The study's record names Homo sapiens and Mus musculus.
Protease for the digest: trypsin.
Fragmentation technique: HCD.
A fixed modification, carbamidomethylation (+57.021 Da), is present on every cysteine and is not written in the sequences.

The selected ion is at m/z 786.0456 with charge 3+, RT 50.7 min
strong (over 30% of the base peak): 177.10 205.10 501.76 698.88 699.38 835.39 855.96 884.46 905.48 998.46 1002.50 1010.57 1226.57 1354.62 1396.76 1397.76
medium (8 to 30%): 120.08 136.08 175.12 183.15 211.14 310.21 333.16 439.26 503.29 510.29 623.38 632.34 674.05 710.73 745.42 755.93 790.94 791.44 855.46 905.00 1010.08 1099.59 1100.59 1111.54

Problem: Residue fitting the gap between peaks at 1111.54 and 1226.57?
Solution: The gap equals 115.03 and corresponds to aspartate (D), which has a residue mass of 115.03.

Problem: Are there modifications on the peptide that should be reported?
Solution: No, there is none to report.

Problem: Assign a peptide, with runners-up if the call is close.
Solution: ALYRTDDYLDQPCLETINR - 99%

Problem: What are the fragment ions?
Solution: 175.12 y1; 503.29 y4; 632.34 y5; 745.42 y6; 1002.50 y8; 501.76 y8^2+; 835.39 b7; 998.46 b8; 1111.54 b9; 1226.57 b10; 1354.62 b11; 136.08 Y immonium

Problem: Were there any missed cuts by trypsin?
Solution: 1 in total, after R4.

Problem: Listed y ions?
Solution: y1, y4, y5, y6 and y8.

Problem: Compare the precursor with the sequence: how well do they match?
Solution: The theoretical value, m/z 786.0461, yields a relative error of -0.7 ppm.